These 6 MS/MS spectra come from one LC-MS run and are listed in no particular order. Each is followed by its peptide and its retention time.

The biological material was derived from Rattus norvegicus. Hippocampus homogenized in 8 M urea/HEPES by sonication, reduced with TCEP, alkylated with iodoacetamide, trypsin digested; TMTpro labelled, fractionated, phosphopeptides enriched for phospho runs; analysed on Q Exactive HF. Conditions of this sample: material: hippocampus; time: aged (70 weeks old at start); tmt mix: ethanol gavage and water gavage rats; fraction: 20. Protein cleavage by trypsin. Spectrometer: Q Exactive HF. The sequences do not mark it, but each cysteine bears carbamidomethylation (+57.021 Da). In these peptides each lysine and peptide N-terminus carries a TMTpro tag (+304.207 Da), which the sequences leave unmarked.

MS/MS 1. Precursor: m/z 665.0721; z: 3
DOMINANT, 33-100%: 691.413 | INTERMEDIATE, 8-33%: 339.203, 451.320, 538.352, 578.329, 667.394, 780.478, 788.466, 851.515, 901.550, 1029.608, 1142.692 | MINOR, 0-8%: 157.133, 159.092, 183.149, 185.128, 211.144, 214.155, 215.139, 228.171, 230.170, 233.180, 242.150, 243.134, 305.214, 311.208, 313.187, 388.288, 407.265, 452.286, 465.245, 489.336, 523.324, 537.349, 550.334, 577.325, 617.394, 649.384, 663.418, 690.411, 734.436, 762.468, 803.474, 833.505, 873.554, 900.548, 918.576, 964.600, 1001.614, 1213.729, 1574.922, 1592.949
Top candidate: CLLPLQLALESK
Confidence: 99%
Fragment annotation: 157.133 is int. LA-CO; 183.149 is int. LP-CO; 185.128 is int. LA; 211.144 is int. LP; 214.155 is int. LQ-CO; 215.139 is int. LE-CO; 242.150 is int. LQ; 243.134 is int. LE; 305.214 is whole tag; 313.187 is int. QLA; 339.203 is int. PLQ; 451.320 is y1+; 452.286 is int. LPLQ; 465.245 is b1+; 523.324 is int. PLQLA; 538.352 is y2+; 550.334 is a2+; 578.329 is b2+; 649.384 is y3-H2O+; 663.418 is a3+; 667.394 is y3+; 691.413 is b3+; 762.468 is y4-H2O+; 780.478 is y4+; 788.466 is b4+; 833.505 is y5-H2O+; 851.515 is y5+; 873.554 is a5+; 901.550 is b5+; 964.600 is y6+; 1001.614 is a6+; 1029.608 is b6+; 1142.692 is b7+; 1213.729 is b8+
tR = 95.7 min

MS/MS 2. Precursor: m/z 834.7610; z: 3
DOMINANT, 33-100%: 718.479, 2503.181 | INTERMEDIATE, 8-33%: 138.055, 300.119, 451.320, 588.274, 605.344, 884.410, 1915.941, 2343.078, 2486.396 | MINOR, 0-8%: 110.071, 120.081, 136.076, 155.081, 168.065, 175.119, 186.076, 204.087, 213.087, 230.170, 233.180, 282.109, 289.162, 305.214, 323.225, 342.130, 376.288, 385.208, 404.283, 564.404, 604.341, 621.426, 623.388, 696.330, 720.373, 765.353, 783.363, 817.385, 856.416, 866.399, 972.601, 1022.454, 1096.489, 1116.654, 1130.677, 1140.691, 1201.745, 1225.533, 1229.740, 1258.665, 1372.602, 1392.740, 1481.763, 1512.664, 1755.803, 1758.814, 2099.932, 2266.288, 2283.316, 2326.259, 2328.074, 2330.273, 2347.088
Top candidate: SCGSSTPDEFPSDIPGIK
Confidence: 99%
Fragment annotation: 120.081 is imm(F); 282.109 is int. PSD-H2O; 300.119 is int. PSD; 305.214 is whole tag; 342.130 is int. PDE; 451.320 is y1+; 564.404 is y2+; 621.426 is y3+; 696.330 is b4+; 718.479 is y4+; 765.353 is b5-H2O+; 783.363 is b5+; 856.416 is a6+; 866.399 is b6-H2O+; 884.410 is b6+; 1096.489 is b8+; 1130.677 is y8+; 1225.533 is b9+; 1372.602 is b10+
tR = 75.8 min

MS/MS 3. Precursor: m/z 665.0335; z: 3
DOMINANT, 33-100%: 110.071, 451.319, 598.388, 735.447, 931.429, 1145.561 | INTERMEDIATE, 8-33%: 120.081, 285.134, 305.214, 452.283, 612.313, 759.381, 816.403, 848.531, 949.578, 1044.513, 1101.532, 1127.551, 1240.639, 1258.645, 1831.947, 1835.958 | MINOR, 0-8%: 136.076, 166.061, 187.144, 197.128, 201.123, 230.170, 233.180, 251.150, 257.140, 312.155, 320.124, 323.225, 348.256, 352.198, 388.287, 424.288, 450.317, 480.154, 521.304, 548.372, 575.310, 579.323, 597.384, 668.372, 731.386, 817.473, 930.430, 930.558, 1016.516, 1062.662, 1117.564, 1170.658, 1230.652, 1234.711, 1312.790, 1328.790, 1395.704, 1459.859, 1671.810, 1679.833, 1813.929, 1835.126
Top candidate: FCFGDITIHFK
Confidence: 99%
Fragment annotation: 110.071 is imm(H); 120.081 is imm(F); 251.150 is int. IH; 257.140 is int. HF-CO; 285.134 is int. HF; 305.214 is whole tag; 320.124 is int. FGD; 352.198 is int. TIH; 424.288 is a1+; 451.319 is y1+; 452.283 is b1+; 480.154 is int. CFGD; 598.388 is y2+; 612.313 is b2+; 731.386 is a3+; 735.447 is y3+; 759.381 is b3+; 816.403 is b4+; 848.531 is y4+; 931.429 is b5+; 949.578 is y5+; 1016.516 is a6+; 1044.513 is b6+; 1062.662 is y6+; 1117.564 is a7+; 1127.551 is b7-H2O+; 1145.561 is b7+; 1230.652 is a8+; 1234.711 is y8+; 1240.639 is b8-H2O+; 1258.645 is b8+; 1395.704 is b9+
tR = 86.5 min

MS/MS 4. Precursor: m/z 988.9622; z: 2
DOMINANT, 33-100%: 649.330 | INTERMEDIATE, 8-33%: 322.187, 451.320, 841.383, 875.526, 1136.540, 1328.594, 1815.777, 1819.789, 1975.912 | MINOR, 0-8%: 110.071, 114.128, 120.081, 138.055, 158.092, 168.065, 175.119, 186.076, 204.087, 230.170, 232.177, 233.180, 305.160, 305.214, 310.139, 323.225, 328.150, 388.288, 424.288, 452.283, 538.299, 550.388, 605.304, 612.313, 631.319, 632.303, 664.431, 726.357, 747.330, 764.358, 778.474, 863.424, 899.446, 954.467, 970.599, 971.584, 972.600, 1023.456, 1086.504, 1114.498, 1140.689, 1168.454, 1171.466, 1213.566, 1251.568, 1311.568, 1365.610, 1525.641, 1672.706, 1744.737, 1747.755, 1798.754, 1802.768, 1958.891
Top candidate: FCNDLCVDPTEFR
Confidence: 99%
Fragment annotation: 120.081 is imm(F); 158.092 is y1-NH3+; 175.119 is y1+; 305.160 is y2-NH3+; 305.214 is whole tag; 310.139 is int. PTE-H2O; 322.187 is y2+; 328.150 is int. PTE; 424.288 is a1+; 452.283 is b1+; 612.313 is b2+; 631.319 is y5-H2O+; 632.303 is y5-NH3+; 649.330 is y5+; 726.357 is b3+; 747.330 is y6-NH3+; 764.358 is y6+; 841.383 is b4+; 863.424 is y7+; 954.467 is b5+; 1023.456 is y8+; 1086.504 is a6+; 1114.498 is b6+; 1136.540 is y9+; 1213.566 is b7+; 1251.568 is y10+; 1311.568 is b8-NH3+; 1328.594 is b8+; 1365.610 is y11+; 1525.641 is y12+
tR = 77.2 min

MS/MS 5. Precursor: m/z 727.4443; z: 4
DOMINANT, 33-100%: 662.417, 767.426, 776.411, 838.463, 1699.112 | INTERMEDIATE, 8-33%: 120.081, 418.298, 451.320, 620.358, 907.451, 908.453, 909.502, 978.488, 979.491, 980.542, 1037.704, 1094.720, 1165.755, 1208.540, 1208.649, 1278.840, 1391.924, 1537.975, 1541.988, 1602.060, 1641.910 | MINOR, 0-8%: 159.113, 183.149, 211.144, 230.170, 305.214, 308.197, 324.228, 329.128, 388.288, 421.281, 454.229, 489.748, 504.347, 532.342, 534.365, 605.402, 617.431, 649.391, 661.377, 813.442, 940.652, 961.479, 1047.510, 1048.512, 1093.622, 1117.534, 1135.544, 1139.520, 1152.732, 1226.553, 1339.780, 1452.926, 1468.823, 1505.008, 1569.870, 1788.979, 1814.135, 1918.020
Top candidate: LSDFAAALDPPLLIAKPNK
Confidence: 99%
Fragment annotation: 120.081 is imm(F); 183.149 is int. PL-CO; 211.144 is int. PL; 305.214 is whole tag; 308.197 is int. PPL; 324.228 is int. PLL; 418.298 is b1+; 421.281 is int. PPLL; 451.320 is y1+; 504.347 is int. AK; 534.365 is int. PPLLI; 605.402 is int. PPLLIA; 617.431 is int. IAK; 620.358 is b3+; 662.417 is y3+; 767.426 is b4+; 838.463 is b5+; 909.502 is b6+; 940.652 is int. PLLIAK; 980.542 is b7+; 1093.622 is b8+; 1094.720 is y4+; 1165.755 is y5+; 1208.649 is b9+; 1278.840 is y6+; 1391.924 is y7+; 1505.008 is y8+; 1602.060 is y9+; 1699.112 is y10+; 1814.135 is y11+
tR = 95.5 min

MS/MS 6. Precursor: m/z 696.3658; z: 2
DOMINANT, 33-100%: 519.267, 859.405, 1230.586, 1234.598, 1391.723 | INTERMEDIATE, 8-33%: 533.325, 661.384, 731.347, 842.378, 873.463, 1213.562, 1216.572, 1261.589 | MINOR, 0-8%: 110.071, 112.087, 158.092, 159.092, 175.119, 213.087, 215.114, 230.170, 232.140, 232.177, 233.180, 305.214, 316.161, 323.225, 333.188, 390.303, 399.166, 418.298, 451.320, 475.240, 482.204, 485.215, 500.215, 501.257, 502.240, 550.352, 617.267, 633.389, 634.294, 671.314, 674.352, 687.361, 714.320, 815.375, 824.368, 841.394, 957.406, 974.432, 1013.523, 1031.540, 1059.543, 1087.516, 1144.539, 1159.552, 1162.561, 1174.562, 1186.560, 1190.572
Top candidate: LDQPDWTGR
Confidence: 99%
Fragment annotation: 112.087 is imm(R-NH3); 158.092 is y1-NH3+; 159.092 is imm(W); 175.119 is y1+; 213.087 is int. PD; 215.114 is y2-NH3+; 232.140 is y2+; 305.214 is whole tag; 316.161 is y3-NH3+; 333.188 is y3+; 390.303 is a1+; 399.166 is int. PDW; 418.298 is b1+; 500.215 is int. PDWT; 501.257 is y4-H2O+; 502.240 is y4-NH3+; 519.267 is y4+; 533.325 is b2+; 617.267 is y5-NH3+; 633.389 is a3+; 634.294 is y5+; 661.384 is b3+; 687.361 is parent-H2O++; 714.320 is y6-NH3+; 731.347 is y6+; 841.394 is y7-H2O+; 842.378 is y7-NH3+; 859.405 is y7+; 873.463 is b5+; 957.406 is y8-NH3+; 974.432 is y8+; 1059.543 is b6+; 1391.723 is parent+
tR = 52.8 min